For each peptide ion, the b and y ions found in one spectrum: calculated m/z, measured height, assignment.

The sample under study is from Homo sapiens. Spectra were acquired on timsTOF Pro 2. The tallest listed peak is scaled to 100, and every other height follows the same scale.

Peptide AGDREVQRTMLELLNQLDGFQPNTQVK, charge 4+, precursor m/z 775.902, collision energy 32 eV
246.181 <21> <y2>
343.695 <30> <y6^2>
475.287 <11> <y4>
481.259 <30> <y8^2>
509.769 <16> <y9^2>
567.283 <19> <y10^2>
589.330 <27> <y5>
623.825 <20> <y11^2>
629.322 <27> <b11^2>
686.383 <100> <y6>
693.843 <32> <b12^2>
750.385 <12> <b13^2>
806.927 <25> <b14^2>
814.442 <38> <y7>
863.949 <19> <b15^2>
927.978 <49> <b16^2>
961.510 <19> <y8>
979.023 <17> <y17^2>
984.520 <18> <b17^2>
1018.532 <9> <y9>
1042.034 <22> <b18^2>
1070.544 <43> <b19^2>
1133.559 <11> <y10>
1144.079 <17> <b20^2>
1144.553 <27> <b10>
1208.108 <14> <b21^2>
1246.643 <18> <y11>

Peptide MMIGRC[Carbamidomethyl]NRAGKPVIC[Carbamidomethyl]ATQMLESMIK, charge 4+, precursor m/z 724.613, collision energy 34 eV
260.197 <41> <y2>
263.088 <49> <b2>
376.172 <34> <b3>
391.237 <45> <y3>
432.188 <39> <b7^2>
478.269 <7> <y4>
490.251 <54> <y8^2>
540.775 <48> <y9^2>
589.295 <27> <b5>
607.312 <34> <y5>
638.315 <35> <b11^2>
656.309 <28> <y11^2>
712.851 <26> <y12^2>
720.396 <100> <y6>
736.376 <41> <b13^2>
792.918 <43> <b14^2>
810.912 <7> <y14^2>
851.437 <53> <y7>
908.452 <31> <b16^2>
958.976 <99> <b17^2>
979.495 <20> <y8>
1023.005 <26> <b18^2>
1080.543 <29> <y9>
1151.580 <27> <y10>
1275.623 <10> <b11>
1311.611 <21> <y11>

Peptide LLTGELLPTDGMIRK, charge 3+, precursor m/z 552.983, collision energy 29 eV
360.197 <93> <y6^2>
416.298 <27> <y3>
459.247 <33> <y8^2>
514.287 <42> <b5>
515.789 <41> <y9^2>
547.338 <45> <y4>
572.331 <41> <y10^2>
604.360 <30> <y5>
627.371 <80> <b6>
665.363 <36> <y12^2>
715.887 <100> <y13^2>
719.387 <32> <y6>
772.429 <52> <y14^2>
820.435 <48> <y7>
917.487 <52> <y8>
938.556 <31> <b9>
1030.571 <22> <y9>
1143.655 <19> <y10>

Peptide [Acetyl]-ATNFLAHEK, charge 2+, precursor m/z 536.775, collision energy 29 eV
276.155 <11> <y2>
329.146 <27> <b3>
413.214 <28> <y3>
476.214 <47> <b4>
484.251 <55> <y4>
589.298 <16> <b5>
597.336 <100> <y5>
660.335 <7> <b6>
744.404 <76> <y6>
797.394 <22> <b7>
858.447 <53> <y7>
926.437 <13> <b8>
959.495 <17> <y8>

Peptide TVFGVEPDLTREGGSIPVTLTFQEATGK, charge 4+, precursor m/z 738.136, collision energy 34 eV
201.123 <80> <b2>
305.182 <50> <y3>
348.192 <41> <b3>
376.219 <43> <y4>
405.213 <32> <b4>
441.222 <31> <y8^2>
497.764 <70> <y9^2>
504.282 <64> <b5>
505.262 <37> <y5>
608.322 <41> <b11^2>
633.320 <65> <y6>
633.324 <40> <b6>
646.348 <41> <y12^2>
701.354 <23> <b13^2>
729.865 <30> <b14^2>
730.377 <52> <b7>
773.381 <53> <b15^2>
774.917 <42> <y15^2>
780.389 <37> <y7>
829.923 <51> <b16^2>
878.449 <26> <b17^2>
881.436 <100> <y8>
927.983 <45> <b18^2>
978.507 <45> <b19^2>
994.520 <36> <y9>
1053.066 <18> <y20^2>
1095.568 <32> <y10>
1159.105 <32> <y22^2>
1159.107 <44> <b22^2>
1194.636 <15> <y11>
1223.627 <4> <y23^2>
1291.689 <5> <y12>
1458.722 <10> <b14>
1658.838 <20> <b16>

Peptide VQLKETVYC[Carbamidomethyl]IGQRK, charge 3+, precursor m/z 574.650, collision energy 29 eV
228.134 <88> <b2>
381.208 <58> <y6^2>
488.294 <76> <y4>
562.798 <81> <y9^2>
601.378 <58> <y5>
627.319 <61> <y10^2>
691.366 <72> <y11^2>
699.404 <43> <b6>
747.909 <86> <y12^2>
761.409 <44> <y6>
798.472 <100> <b7>
811.938 <60> <y13^2>
924.472 <45> <y7>
961.535 <55> <b8>
1023.540 <32> <y8>

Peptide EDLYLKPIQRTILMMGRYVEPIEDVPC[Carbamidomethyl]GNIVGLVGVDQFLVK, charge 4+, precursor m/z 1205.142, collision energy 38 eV
246.181 <72> <y2>
749.419 <65> <y6>
848.488 <30> <y7>
905.509 <56> <y8>
907.995 <100> <y17^2>
1004.578 <35> <y9>
1079.564 <50> <y20^2>
1174.683 <43> <y11>
1273.751 <42> <y12>

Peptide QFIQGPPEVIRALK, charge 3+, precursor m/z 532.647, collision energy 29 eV
276.134 <41> <b2>
331.234 <40> <y3>
389.218 <38> <b3>
463.295 <100> <y8^2>
487.335 <13> <y4>
511.821 <55> <y9^2>
517.277 <22> <b4>
540.332 <71> <y10^2>
574.298 <24> <b5>
600.419 <41> <y5>
604.362 <53> <y11^2>
660.904 <54> <y12^2>
671.351 <16> <b6>
699.488 <52> <y6>
725.414 <55> <b13^2>
734.438 <63> <y13^2>
768.404 <34> <b7>
828.530 <77> <y7>
897.446 <37> <b8>
925.583 <64> <y8>
1022.636 <21> <y9>
1079.657 <28> <y10>
1207.716 <9> <y11>

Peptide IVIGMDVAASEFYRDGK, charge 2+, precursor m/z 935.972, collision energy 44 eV
475.262 <76> <y4>
629.333 <53> <b6>
638.326 <53> <y5>
728.401 <94> <b7>
799.438 <100> <b8>
870.475 <60> <b9>
914.437 <66> <y7>
1001.469 <61> <y8>
1072.506 <40> <y9>
1143.543 <63> <y10>
1357.638 <53> <y12>
1667.810 <90> <b15>